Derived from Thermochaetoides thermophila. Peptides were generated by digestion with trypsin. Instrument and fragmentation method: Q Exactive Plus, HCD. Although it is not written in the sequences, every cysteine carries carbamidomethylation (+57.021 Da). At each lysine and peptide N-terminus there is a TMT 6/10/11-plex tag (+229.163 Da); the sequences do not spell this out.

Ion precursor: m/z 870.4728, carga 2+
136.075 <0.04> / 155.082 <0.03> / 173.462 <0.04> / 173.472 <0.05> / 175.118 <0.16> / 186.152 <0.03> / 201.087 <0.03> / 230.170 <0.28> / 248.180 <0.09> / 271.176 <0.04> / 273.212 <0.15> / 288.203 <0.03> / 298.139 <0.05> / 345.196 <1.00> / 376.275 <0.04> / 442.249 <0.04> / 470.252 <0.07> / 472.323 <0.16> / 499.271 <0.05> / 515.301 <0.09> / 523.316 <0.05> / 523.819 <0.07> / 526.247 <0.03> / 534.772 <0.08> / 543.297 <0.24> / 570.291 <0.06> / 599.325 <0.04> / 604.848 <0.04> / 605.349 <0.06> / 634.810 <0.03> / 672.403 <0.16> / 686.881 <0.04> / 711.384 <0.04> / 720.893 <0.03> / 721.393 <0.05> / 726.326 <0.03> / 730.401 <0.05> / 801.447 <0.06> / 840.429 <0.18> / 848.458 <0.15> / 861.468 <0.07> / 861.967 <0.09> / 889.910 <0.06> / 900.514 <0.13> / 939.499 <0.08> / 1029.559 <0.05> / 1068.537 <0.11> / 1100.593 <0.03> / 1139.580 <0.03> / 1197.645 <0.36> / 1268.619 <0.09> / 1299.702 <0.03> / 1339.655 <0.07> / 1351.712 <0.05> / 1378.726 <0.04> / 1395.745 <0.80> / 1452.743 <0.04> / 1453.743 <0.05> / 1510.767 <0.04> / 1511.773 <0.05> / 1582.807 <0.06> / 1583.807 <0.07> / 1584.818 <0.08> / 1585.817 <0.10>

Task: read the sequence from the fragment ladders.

Given a precursor m/z of 870.4728 and a charge of 2+, the neutral mass equals 1738.931 Da.

y ions read from the C-terminal end; the starting point is water plus a proton (19.018):
y1 175.118: +156.100 = R
y2 288.203: +113.085 = L/I
y4 472.323: +184.120 = possibly A + L/I (order not shown)
y6 672.403: +200.080 = possibly A + E (order not shown)
y7 801.447: +129.044 = E
y8 900.514: +99.067 = V
y9 1029.559: +129.045 = E
y10 1100.593: +71.034 = A
y11 1197.645: +97.052 = P
y13 1395.745: +198.100 = possibly P + T (order not shown)
The last y ion falls 344.19 short of MH+, which corresponds to D with the terminal +229.16

b series | from N-terminus | start H+ (1.007):
b1 345.196: +344.189 = D with the terminal +229.16
b2 442.249: +97.053 = P
b3 543.297: +101.048 = T
b5 711.384: +168.087 = possibly A + P (order not shown)
b6 840.429: +129.045 = E
b7 939.499: +99.070 = V
b8 1068.537: +129.038 = E
b9 1139.580: +71.043 = A
b10 1268.619: +129.039 = E
b11 1339.655: +71.036 = A
b12 1452.743: +113.088 = L/I
Subtracting water and the last b ion from MH+: 269.18 = possibly L/I + R (order not shown)

Peptide: DPTPAEVEAEALIR | calculated mass: 1738.930 Da. Telling L from I takes more than these masses.

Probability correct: 99%
Ion assignments:
175.118	y1
288.203	y2
472.323	y4
672.403	y6
801.447	y7
900.514	y8
1029.559	y9
1100.593	y10
1197.645	y11
599.325	y11 2+
1395.745	y13
345.196	b1
442.249	b2
543.297	b3
711.384	b5
840.429	b6
939.499	b7
1068.537	b8
1139.580	b9
1268.619	b10
1339.655	b11
1452.743	b12
271.176	y2-NH3
1378.726	y13-NH3
515.301	a3
861.468	prec-H2O 2+
201.087	int(AE)
298.139	int(PAE)
526.247	int(PAEVE)
230.170	intact tag
861.967	prec-H2O 2+ isotope
1453.743	b12 isotope